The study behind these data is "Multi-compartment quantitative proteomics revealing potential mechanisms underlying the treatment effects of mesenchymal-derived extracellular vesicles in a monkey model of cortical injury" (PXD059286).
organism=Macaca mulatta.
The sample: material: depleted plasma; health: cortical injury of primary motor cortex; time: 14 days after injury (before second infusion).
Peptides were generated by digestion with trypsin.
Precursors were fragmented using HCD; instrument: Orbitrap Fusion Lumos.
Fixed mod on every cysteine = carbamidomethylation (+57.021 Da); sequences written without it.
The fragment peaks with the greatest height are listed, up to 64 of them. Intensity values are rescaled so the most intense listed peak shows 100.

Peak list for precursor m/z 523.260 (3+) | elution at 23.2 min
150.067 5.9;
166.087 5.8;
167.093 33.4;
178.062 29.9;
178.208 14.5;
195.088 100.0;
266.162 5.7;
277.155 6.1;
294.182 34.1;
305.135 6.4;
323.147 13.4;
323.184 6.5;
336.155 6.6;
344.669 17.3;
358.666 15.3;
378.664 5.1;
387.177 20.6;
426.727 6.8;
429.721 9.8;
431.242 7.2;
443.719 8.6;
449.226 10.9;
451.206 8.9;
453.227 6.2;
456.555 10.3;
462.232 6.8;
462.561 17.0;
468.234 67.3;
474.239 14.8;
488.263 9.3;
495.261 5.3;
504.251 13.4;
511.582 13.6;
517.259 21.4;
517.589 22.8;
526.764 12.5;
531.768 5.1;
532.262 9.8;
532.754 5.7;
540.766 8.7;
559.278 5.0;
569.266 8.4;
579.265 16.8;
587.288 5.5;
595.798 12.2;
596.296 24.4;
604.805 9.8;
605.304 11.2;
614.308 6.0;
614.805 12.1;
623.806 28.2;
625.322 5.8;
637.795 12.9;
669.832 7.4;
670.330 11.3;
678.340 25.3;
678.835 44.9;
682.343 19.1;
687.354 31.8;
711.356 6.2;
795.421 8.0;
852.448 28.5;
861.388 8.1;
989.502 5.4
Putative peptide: GHQQQHGLGHGHKF
How sure: very high
Mods: none; Elemental formula: C68H98N26O18; Calculated mass: 1566.7552 Da; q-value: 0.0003; Observed mass: 1566.758 Da; Termini: one end was not made by the enzyme
Identified fragments:
166.087,y1
167.093,a2
195.088,b2
266.162,internal-HK
277.155,y2-NH3
294.182,y2
305.135,b3-H2O
323.147,b3
323.184,internal-GHK
358.666,b6^2
378.664,b7-NH3^2
387.177,b7^2
426.727,y8^2
431.242,y3
443.719,b8^2
451.206,b4
488.263,y4
495.261,y9^2
504.251,y13^3
517.259,p-H2O^3
517.589,p-NH3^3
569.266,b11^2
579.265,b5
614.805,y11-NH3^2
625.322,y5
637.795,b12^2
678.835,y12-NH3^2
682.343,y6
795.421,y7
852.448,y8
989.502,y9